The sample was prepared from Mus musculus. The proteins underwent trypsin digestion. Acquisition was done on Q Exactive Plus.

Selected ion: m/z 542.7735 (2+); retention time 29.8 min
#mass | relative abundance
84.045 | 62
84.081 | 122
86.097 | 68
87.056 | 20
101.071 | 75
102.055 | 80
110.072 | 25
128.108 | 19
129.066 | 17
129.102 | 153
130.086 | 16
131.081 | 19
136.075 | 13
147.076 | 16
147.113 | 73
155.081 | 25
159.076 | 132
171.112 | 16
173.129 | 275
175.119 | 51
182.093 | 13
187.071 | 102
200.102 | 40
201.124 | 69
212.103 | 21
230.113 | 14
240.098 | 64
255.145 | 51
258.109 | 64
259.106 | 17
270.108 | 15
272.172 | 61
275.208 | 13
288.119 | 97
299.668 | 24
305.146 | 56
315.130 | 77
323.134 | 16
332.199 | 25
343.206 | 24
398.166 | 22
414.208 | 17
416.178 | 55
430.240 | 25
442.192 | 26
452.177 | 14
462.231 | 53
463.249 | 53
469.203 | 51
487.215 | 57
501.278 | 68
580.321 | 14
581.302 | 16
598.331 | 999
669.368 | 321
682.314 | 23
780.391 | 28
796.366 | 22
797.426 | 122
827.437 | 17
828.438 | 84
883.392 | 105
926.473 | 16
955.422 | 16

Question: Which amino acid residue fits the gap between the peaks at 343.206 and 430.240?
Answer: A gap of 87.034 fits serine (S), residue mass 87.032.

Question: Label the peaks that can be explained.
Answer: 598.331 -> y6, 669.368 -> y7, 159.076 -> b2, 797.426 -> y8, 187.071 -> GE internal, 288.119 -> b3, 102.055 -> Imm-E, 315.130 -> GEQ internal, 101.071 -> Imm-Q, 501.278 -> y5, 240.098 -> EQ-H2O internal, 258.109 -> EQ internal, 84.045 -> Imm-E-H2O, 272.172 -> y2, 487.215 -> b5, 416.178 -> b4, 255.145 -> y2-NH3, 469.203 -> b5-H2O, 175.119 -> y1, 200.102 -> QA internal, 430.240 -> y4, 299.668 -> y6++, 343.206 -> y3, 398.166 -> b4-H2O, 212.103 -> ASA-H2O internal, 131.081 -> a2, 926.473 -> y9, 581.302 -> y6-NH3, 270.108 -> b3-H2O, 230.113 -> ASA internal, 580.321 -> y6-H2O

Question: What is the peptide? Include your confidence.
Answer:
#1 TGEQAPASAPR (99%)

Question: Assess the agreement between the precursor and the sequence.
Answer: Taking 542.7727 as the calculated m/z, the error equals +1.4 ppm.